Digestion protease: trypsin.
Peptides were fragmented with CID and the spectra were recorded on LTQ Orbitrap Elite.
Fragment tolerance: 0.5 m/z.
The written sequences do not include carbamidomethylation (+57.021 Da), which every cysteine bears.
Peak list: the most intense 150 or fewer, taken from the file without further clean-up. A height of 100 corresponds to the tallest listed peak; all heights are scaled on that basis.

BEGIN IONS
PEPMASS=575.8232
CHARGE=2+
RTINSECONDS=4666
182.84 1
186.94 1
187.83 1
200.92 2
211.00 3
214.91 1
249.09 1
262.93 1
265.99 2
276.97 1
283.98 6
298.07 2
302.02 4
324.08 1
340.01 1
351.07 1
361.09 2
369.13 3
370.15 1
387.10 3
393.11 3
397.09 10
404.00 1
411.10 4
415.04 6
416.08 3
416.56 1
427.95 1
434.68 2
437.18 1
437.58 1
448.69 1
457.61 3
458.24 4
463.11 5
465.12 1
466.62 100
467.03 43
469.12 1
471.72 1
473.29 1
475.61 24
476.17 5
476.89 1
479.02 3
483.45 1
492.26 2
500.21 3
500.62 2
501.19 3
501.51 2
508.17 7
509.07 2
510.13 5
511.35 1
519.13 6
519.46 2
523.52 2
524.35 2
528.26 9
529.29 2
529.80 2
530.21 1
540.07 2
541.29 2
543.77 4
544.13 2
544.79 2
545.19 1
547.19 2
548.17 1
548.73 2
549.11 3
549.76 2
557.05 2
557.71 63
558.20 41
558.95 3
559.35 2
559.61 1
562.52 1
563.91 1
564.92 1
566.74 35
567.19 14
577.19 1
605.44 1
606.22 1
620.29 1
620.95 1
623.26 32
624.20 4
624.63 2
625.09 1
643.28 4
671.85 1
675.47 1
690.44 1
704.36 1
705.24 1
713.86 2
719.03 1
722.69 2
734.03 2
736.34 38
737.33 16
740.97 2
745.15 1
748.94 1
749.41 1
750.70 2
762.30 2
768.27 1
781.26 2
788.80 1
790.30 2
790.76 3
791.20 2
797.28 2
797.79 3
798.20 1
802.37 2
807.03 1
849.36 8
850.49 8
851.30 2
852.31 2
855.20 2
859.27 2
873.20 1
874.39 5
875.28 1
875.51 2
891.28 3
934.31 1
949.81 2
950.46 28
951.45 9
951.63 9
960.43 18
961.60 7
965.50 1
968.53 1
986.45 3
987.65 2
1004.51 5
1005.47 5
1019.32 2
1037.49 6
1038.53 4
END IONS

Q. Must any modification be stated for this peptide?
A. Affirmative: oxidation on M7.

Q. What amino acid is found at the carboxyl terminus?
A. Lysine (K).

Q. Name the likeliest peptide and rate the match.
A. ISTLLDM(ox)TLK, confident

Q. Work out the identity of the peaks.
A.
y3 361.09
y4 508.17
y5 623.26
y6 736.34
y7 849.36
y8 950.46
y8^2 475.61
y9 1037.49
b3 302.02
b5 528.26
b6 643.28
b7 790.30
b9 1004.51
b4-H2O 397.09
b9-H2O 986.45
parent-H2O^2 566.74
y4 isotope 509.07
b5 isotope 529.29
y5 isotope 624.20
y6 isotope 737.33
y8 isotope 951.45
y9 isotope 1038.53

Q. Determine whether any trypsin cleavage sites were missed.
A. No missed cleavages.

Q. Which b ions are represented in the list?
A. b3, b5, b6, b7 and b9.

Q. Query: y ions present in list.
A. y3, y4, y5, y6, y7, y8 and y9.

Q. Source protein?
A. DNA-directed RNA polymerase subunit beta' (rpoC, A0A179BYT6, Rhizobium leguminosarum), residues 125 to 134 (other genes whose proteins hold it: 1).